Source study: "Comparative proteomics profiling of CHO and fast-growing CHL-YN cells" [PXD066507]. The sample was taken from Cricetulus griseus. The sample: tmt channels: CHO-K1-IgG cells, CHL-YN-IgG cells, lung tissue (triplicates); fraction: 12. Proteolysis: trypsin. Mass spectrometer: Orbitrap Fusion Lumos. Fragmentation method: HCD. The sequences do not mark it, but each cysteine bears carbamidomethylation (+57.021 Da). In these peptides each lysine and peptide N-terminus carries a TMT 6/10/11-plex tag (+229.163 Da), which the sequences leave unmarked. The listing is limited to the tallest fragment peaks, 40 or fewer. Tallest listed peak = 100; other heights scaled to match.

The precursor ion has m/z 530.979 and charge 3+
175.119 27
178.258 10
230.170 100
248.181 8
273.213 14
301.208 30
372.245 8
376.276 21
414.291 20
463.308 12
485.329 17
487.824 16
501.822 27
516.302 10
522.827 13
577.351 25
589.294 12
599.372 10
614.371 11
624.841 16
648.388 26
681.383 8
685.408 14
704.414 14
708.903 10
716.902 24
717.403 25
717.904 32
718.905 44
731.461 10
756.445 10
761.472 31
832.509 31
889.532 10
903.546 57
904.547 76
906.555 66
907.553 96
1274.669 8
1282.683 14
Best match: LSTNKPTSER, strong
Mods: only the fixed ones
Monoisotopic mass: 1589.9143 Da
Intensity explained: 19%
Bonds covered: 3 of 9
Protein match: Kinetochore protein NDC80 (Ndc80, G3HXF9)
Location: 43-52
Observed mass: 1589.915 Da
Order not fixed by the main ion series: S2-K5, P6-E9
Assigned peaks:
230.170: cleaved tag
501.822: b5++
175.119: y1+
624.841: y9++
589.294: y5+
708.903: b9++